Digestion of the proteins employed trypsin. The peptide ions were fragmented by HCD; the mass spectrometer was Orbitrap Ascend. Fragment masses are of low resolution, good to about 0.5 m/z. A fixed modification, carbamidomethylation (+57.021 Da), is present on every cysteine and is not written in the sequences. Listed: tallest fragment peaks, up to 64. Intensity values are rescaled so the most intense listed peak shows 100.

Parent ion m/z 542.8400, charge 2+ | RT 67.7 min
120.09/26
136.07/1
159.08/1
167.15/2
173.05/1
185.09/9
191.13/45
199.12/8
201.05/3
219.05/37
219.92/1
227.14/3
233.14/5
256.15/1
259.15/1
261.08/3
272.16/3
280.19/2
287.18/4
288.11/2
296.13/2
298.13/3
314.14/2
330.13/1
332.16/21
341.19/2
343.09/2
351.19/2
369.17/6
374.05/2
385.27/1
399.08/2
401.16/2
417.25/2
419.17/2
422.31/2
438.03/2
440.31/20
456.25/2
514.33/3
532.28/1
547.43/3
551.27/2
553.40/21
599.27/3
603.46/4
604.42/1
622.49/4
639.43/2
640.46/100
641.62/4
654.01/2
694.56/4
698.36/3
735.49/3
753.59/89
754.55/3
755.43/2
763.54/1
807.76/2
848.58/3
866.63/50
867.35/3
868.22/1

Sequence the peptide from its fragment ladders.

The precursor is at m/z 542.8400, its charge is 2+, and its neutral mass is 1083.665 Da.

y ladder from the C-terminus, baseline water + proton = 19.018:
y? 185.09: +166.07 = unidentified residues
y? 298.13: +113.04 = L/I
y? 369.17: +71.04 = A
y? 440.31: +71.14 = A
y? 553.40: +113.09 = L/I
y? 640.46: +87.06 = S
y? 753.59: +113.13 = L/I
y? 866.63: +113.04 = L/I
Subtracting the last y ion from MH+: 218.04 = a gap, perhaps A + F, or A + M(+15.99), or M + S

The b ions, taken from the N-terminus, build up from a proton (1.007):
b2 219.05: +218.04 = a gap, perhaps A + F, or A + M(+15.99), or M + S
b3 332.16: +113.11 = L/I

Sequence with mass gaps: [gap 218.04]LLSLAAL[gap 166.07]. I and L are not distinguished.

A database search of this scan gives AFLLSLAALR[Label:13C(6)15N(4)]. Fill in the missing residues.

Gap 218.04 -> AF (218.106)
Gap 166.07 -> R[Label:13C(6)15N(4)] (166.109)
Calculated mass 1083.668 Da; observed 1083.665 Da.

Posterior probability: 99%
Identified fragments:
ion	m/z
immonium F	120.09
y1-H2O	167.15
y1	185.09
a2	191.13
b2-H2O	201.05
b2	219.05
y2-H2O	280.19
y2	298.13
b3	332.16
y3	369.17
y4	440.31
b5-H2O	514.33
y5	553.40
y6-H2O	622.49
y6	640.46
y6 iso1	641.62
b7-H2O	698.36
y7-H2O	735.49
y7	753.59
y7 iso1	754.55
y8-H2O	848.58
y8	866.63